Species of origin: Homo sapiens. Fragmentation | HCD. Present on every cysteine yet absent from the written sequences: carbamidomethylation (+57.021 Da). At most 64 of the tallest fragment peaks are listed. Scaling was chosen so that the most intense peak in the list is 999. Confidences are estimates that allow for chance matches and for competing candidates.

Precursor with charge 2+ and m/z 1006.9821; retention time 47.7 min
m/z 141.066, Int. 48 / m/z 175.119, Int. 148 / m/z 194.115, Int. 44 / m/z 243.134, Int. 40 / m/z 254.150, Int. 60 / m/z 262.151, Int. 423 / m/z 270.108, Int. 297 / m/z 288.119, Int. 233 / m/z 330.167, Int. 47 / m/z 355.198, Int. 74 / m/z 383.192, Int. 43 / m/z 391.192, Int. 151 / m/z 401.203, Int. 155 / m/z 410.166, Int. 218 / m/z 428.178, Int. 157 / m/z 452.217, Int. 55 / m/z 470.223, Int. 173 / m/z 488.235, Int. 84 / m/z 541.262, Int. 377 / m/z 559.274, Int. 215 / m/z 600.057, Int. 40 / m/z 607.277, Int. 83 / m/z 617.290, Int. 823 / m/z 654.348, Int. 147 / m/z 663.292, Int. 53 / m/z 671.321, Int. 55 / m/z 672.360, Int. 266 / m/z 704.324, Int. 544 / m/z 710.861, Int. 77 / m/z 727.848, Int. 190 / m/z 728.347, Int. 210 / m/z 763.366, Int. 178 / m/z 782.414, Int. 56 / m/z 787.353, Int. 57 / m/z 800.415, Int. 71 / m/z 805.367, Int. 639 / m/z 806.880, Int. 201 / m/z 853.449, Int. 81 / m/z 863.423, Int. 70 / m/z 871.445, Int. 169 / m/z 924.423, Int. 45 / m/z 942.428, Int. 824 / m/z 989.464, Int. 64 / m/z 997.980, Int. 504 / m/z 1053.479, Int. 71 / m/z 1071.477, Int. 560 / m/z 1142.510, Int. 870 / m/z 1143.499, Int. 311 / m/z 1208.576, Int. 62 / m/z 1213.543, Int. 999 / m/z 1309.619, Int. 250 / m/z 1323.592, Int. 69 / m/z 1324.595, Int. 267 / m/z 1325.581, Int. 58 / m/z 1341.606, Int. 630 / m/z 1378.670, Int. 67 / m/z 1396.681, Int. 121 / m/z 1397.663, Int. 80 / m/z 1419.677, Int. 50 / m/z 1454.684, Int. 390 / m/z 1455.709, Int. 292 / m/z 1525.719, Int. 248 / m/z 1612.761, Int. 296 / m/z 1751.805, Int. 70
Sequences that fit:
1) ASELSALQAAEHTSPEESR (99%)
PTMs: none | Calculated monoisotopic mass: 2011.9447 Da | Precursor error: +2.5 ppm | Matched intensity: 86% | Protein: BEN domain-containing protein 7 (BEND7, Q8N7W2) | Residues: 247-265 | Protein's organism: Homo sapiens
Annotation: 175.119 [y1]; 262.151 [y2]; 391.192 [y3]; 617.290 [y5]; 704.324 [y6]; 805.367 [y7]; 942.428 [y8]; 1071.477 [y9]; 1142.510 [y10]; 1213.543 [y11]; 607.277 [y11++]; 1341.606 [y12]; 1454.684 [y13]; 727.848 [y13++]; 1525.719 [y14]; 763.366 [y14++]; 1612.761 [y15]; 806.880 [y15++]; 863.423 [y16++]; 288.119 [b3]; 401.203 [b4]; 488.235 [b5]; 559.274 [b6]; 672.360 [b7]; 800.415 [b8]; 871.445 [b9]; 1208.576 [b12]; 1396.681 [b14]; 1751.805 [b17]; 787.353 [y7-H2O]; 924.423 [y8-H2O]; 1323.592 [y12-H2O]; 1324.595 [y12-NH3]; 141.066 [b2-H2O]; 270.108 [b3-H2O]; 383.192 [b4-H2O]; 470.223 [b5-H2O]; 541.262 [b6-H2O]; 654.348 [b7-H2O]; 782.414 [b8-H2O]; 853.449 [b9-H2O]; 1378.670 [b14-H2O]; 997.980 [precursor-H2O++]; 243.134 [EL internal]; 330.167 [SEL internal]; 728.347 [y13++ isotope]